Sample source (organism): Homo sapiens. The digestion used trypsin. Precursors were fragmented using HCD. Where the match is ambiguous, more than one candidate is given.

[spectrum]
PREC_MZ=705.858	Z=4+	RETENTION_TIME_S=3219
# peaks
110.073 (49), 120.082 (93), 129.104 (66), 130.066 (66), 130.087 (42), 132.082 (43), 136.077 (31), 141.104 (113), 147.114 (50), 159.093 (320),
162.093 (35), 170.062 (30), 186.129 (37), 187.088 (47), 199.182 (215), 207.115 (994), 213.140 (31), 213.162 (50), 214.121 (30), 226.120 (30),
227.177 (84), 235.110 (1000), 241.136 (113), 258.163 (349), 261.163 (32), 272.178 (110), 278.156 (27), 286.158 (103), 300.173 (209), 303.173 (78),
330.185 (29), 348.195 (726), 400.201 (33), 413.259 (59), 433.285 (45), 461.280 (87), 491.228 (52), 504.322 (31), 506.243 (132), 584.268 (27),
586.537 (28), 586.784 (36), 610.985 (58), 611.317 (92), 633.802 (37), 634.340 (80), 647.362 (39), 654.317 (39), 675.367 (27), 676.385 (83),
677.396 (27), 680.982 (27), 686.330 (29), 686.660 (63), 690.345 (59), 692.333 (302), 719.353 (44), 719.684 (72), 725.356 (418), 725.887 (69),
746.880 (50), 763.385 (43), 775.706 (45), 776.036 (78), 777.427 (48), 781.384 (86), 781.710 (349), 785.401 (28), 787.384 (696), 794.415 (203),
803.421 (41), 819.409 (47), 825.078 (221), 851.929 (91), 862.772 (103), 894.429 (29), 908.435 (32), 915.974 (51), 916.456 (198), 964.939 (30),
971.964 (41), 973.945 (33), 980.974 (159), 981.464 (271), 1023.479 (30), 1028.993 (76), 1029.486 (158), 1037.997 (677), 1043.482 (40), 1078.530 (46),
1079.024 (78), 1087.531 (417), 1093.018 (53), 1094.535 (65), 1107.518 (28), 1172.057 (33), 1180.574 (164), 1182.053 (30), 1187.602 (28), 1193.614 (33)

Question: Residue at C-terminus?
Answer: The residue is lysine (K).

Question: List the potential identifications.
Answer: SFLIWVNEEDHTRVISMEKGGNMK (99%)

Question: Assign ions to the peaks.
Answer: {"110.073": "H immonium", "120.082": "F immonium", "129.104": "y1-H2O", "130.087": "y1-NH3", "147.114": "y1", "159.093": "W immonium", "199.182": "int(LI-CO)", "207.115": "a2", "213.162": "int(VI)", "214.121": "int(VN)", "227.177": "int(LI)", "235.110": "b2", "258.163": "int(WV-CO)", "261.163": "int(FL)", "272.178": "int(IW-CO)", "278.156": "y2", "286.158": "int(WV)", "300.173": "int(IW)", "330.185": "b3-H2O", "348.195": "b3", "400.201": "int(WVN)", "413.259": "int(LIW)", "433.285": "a4", "461.280": "b4", "491.228": "y9^2+", "506.243": "y5", "634.340": "y6", "647.362": "b5", "654.317": "y17^3+", "675.367": "y12^2+", "692.333": "y18^3+", "725.356": "y19^3+", "725.887": "y13^2+", "763.385": "y7", "787.384": "y20^3+", "794.415": "y14^2+", "825.078": "y21^3+", "851.929": "y15^2+", "862.772": "y22^3+", "894.429": "y8", "916.456": "y16^2+", "971.964": "y17-H2O^2+", "980.974": "y17^2+", "981.464": "y9", "1028.993": "y18-H2O^2+", "1029.486": "y18-NH3^2+", "1037.997": "y18^2+", "1078.530": "y19-H2O^2+", "1079.024": "y19-NH3^2+", "1087.531": "y19^2+", "1094.535": "y10", "1172.057": "y20-NH3^2+", "1180.574": "y20^2+", "1193.614": "y11"}

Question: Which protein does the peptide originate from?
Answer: Creatine kinase U-type, mitochondrial (CKMT1A, P12532), residues 257 to 280.

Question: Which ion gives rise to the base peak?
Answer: At m/z 235.110: b2, corresponding to the first 2 residues (SF), charge 1+.